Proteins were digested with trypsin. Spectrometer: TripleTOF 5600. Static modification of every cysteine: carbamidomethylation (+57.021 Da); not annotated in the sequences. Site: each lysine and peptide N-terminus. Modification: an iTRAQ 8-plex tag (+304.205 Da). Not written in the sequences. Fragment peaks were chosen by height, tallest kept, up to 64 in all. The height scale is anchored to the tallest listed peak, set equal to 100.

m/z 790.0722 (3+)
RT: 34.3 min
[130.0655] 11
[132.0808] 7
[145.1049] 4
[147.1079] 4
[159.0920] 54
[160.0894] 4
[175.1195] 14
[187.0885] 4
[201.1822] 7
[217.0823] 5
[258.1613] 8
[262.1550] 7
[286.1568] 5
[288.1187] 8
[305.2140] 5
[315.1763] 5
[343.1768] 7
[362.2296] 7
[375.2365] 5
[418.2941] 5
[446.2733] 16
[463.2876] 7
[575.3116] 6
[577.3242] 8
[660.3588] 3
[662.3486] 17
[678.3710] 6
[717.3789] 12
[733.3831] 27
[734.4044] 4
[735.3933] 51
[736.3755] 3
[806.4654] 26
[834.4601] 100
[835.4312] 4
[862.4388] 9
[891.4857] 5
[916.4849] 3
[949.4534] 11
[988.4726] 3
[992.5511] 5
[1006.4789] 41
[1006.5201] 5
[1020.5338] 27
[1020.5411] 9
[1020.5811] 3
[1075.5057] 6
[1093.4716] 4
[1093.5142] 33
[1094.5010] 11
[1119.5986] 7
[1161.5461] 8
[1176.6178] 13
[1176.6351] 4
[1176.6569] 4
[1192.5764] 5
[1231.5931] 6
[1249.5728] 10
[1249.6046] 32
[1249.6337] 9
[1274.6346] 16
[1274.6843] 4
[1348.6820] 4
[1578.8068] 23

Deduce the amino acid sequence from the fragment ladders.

The neutral mass is 2367.195 Da for the 3+ precursor at m/z 790.0722.

y ions, from the C-terminus, starting at water plus a proton (19.018):
y1 175.1195: +156.1017 = R
y2 262.1550: +87.0355 = S
y3 375.2365: +113.0815 = L/I
y4 446.2733: +71.0368 = A
y5 575.3116: +129.0383 = E
y6 662.3486: +87.0370 = S
y7 733.3831: +71.0345 = A
y8 862.4388: +129.0557 = E
y9 949.4534: +87.0146 = S
y10 1006.4789: +57.0255 = G
y11 1093.5142: +87.0353 = S
y12 1192.5764: +99.0622 = V
y13 1249.6046: +57.0282 = G
y14 1348.6820: +99.0774 = V
Subtracting the last y ion from MH+: 1019.52 = an unread stretch

For the b series, read from the N-terminus and start from a proton (1.007):
b1 362.2296: +361.2223 = G with the terminal +304.21
b2 463.2876: +101.0580 = T
b3 577.3242: +114.0366 = N
b4 678.3710: +101.0468 = T
b5 735.3933: +57.0223 = G
b6 834.4601: +99.0668 = V
b7 1020.5411: +186.0810 = W
b8 1119.5986: +99.0575 = V
b9 1176.6351: +57.0365 = G

The matching peptide is GTNTGVWVGVSGSEASEALSR; 2367.197 Da is its calculated mass. Note that the steps do not separate L from I.

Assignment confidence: secure
Explained peaks: 159.0920 (immonium W); 175.1195 (y_1); 217.0823 (int SE); 258.1613 (int VW-CO); 262.1550 (y_2); 286.1568 (int VW); 288.1187 (int SEA); 305.2140 (whole tag); 343.1768 (int GVW); 362.2296 (b_1); 375.2365 (y_3); 446.2733 (y_4); 463.2876 (b_2); 575.3116 (y_5); 577.3242 (b_3); 660.3588 (b_4-H2O); 662.3486 (y_6); 678.3710 (b_4); 717.3789 (b_5-H2O); 733.3831 (y_7); 735.3933 (b_5); 806.4654 (a_6); 834.4601 (b_6); 862.4388 (y_8); 949.4534 (y_9); 988.4726 (y_10-H2O); 992.5511 (a_7); 1006.4789 (y_10); 1020.5411 (b_7); 1075.5057 (y_11-H2O); 1093.5142 (y_11); 1119.5986 (b_8); 1176.6351 (b_9); 1192.5764 (y_12); 1231.5931 (y_13-H2O); 1249.6046 (y_13); 1348.6820 (y_14)